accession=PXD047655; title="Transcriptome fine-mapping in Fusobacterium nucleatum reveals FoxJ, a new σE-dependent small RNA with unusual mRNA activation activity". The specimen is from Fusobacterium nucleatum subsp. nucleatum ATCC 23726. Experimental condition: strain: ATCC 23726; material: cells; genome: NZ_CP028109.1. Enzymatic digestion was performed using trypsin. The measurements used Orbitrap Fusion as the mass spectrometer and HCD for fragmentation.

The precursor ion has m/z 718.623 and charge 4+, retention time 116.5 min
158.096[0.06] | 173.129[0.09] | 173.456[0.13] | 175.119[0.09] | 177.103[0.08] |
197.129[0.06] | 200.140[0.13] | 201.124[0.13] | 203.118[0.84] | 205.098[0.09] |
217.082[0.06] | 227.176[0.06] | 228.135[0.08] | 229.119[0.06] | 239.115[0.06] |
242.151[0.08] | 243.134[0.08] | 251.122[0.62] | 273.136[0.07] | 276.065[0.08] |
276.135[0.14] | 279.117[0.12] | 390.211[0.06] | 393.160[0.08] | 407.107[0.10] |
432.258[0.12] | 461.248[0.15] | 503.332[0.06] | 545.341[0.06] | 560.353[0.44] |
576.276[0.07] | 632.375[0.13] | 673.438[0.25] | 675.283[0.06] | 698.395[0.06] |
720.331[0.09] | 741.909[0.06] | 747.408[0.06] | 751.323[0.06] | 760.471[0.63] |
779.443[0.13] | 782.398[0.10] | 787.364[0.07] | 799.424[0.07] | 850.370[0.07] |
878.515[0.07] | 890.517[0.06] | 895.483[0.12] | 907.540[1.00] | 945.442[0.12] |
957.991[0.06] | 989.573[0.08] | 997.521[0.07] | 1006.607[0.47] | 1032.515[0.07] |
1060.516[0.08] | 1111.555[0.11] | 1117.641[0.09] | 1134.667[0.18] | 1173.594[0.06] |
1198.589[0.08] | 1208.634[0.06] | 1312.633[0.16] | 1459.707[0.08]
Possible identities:
- FMNWDRPILTDSGGFQVFSLGSLRK (confident)
Bonds covered: 15 of 24; Protein match: Queuine tRNA-ribosyltransferase (tgt, Q8RDN0); Location: 83-107; Measured neutral mass: 2870.463 Da; Residues the ladder does not order: F1-M2, W4-R6, P7-I8, G13-F15, S22-K25
What each peak is:
m/z 503.332: y4
m/z 560.353: y5 +G
m/z 673.438: y6 +L
m/z 760.471: y7 +S
m/z 907.540: y8 +F
m/z 1006.607: y9 +V
m/z 1134.667: y10 +Q
m/z 698.395: y13++ +GGF
m/z 741.909: y14++ +S
m/z 799.424: y15++ +D
m/z 279.117: b2 +FM
m/z 393.160: b3 +N
m/z 850.370: b6 +WDR
m/z 1060.516: b8 +PI
m/z 1173.594: b9 +L
m/z 200.140: y3-NH3++
m/z 890.517: y8-NH3
m/z 989.573: y9-NH3
m/z 1117.641: y10-NH3
m/z 787.364: b14-NH3++
m/z 251.122: a2
m/z 1032.515: a8
m/z 173.129: SL-CO internal
m/z 177.103: GF-CO internal
m/z 201.124: SL internal
m/z 205.098: GF internal
m/z 217.082: TD internal
m/z 227.176: IL internal
m/z 228.135: QV internal
m/z 276.135: FQ internal